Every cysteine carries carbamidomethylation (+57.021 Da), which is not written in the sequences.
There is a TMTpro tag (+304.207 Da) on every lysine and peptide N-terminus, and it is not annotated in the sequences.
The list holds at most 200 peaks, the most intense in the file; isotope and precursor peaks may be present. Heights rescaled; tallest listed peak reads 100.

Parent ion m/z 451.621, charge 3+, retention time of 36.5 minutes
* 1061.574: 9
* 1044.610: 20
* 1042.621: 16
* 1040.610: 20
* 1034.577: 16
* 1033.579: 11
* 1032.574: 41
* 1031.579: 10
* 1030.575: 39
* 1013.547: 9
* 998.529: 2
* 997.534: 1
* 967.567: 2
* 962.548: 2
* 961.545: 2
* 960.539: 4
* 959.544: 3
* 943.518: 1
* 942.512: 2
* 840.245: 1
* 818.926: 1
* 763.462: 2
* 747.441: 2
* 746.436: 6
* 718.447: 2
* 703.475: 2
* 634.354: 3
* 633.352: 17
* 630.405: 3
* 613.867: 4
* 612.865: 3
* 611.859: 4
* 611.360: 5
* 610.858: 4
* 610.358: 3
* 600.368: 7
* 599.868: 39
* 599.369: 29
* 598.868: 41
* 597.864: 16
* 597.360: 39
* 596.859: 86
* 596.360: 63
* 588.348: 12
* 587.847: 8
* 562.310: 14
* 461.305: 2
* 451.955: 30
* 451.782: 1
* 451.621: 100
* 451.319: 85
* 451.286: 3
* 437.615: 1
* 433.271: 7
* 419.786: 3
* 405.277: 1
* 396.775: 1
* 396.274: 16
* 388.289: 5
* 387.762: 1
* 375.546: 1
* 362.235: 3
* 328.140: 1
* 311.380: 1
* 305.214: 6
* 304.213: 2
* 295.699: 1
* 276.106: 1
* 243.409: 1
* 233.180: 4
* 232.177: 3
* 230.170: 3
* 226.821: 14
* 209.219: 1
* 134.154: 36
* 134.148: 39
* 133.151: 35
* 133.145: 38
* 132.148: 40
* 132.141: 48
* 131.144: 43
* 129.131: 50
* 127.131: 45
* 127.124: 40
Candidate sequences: {"GAEAIKR": "60%", "GAEALKR": "30%"}
These differ only by I and L, which have the same mass.
Neutral mass: 1351.841 Da
Peak assignments for the first candidate: 127.124 is tag reporter | 127.131 is tag reporter | 129.131 is tag reporter | 131.144 is tag reporter | 132.141 is tag reporter | 132.148 is tag reporter | 133.145 is tag reporter | 133.151 is tag reporter | 134.148 is tag reporter | 134.154 is tag reporter | 295.699 is y2-NH3^2+ | 304.213 is y2^2+ | 305.214 is intact tag | 362.235 is b1 | 387.762 is y4-NH3^2+ | 396.274 is y4^2+ | 396.775 is y4^2+ isotope | 405.277 is a2 | 433.271 is b2 | 451.621 is prec^3+ | 451.955 is prec^3+ isotope | 562.310 is b3 | 633.352 is b4 | 634.354 is b4 isotope | 703.475 is y3-NH3 | 746.436 is b5 | 747.441 is b5 isotope

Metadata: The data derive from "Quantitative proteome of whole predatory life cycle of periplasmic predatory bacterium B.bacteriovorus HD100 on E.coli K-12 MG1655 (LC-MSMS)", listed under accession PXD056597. Taxonomy: Bdellovibrio bacteriovorus HD100. Recorded for this sample: strain: HD100 and K-12 MG1655; material: cell pellet; genotype: wild type; medium: Ca/HEPES buffer. Protease for the digest: trypsin. For these measurements the instrument was Orbitrap Fusion Lumos.